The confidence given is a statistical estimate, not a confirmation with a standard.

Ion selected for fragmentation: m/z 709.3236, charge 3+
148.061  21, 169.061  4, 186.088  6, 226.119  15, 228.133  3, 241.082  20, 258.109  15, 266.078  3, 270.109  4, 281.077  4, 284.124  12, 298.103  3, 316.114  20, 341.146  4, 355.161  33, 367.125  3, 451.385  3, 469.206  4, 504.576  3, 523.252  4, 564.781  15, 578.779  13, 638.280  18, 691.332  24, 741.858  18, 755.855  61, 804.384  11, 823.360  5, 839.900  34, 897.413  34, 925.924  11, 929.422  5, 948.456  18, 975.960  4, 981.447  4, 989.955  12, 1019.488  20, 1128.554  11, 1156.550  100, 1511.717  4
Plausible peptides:
* VQANRYSEAHPQEPADGQE - confident, 99%
PTMs: none
Molecular formula: C88H132N28O34
Cleavages seen: 11 of 18
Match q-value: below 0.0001
Source protein: Sulfhydryl oxidase 1 (Qsox1, Q8BND5)
Protein's organism: Mus musculus
Residues whose order the peaks leave open: V1-Q2, A3-E8, P11-Q12
Interpreted peaks: 148.061 = y1+; 186.088 = AN internal; 226.119 = PQ internal; 228.133 = b2+; 258.109 = y2-H2O+; 284.124 = PAD internal; 316.114 = y3-NH3+; 341.146 = PADG internal; 355.161 = PQE internal; 469.206 = PADGQ internal; 523.252 = PQEPA internal; 578.779 = b10++; 638.280 = PQEPAD internal; 691.332 = b12++; 755.855 = b13++; 804.384 = b14++; 839.900 = b15++; 897.413 = b16++; 925.924 = b17++; 948.456 = b8+; 981.447 = b18-NH3++; 989.955 = b18++; 1019.488 = b9+; 1128.554 = a10+; 1156.550 = b10+

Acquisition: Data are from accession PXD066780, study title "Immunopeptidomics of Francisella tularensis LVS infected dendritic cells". Digestion protocol: none (no protease). The instrument was Q Exactive.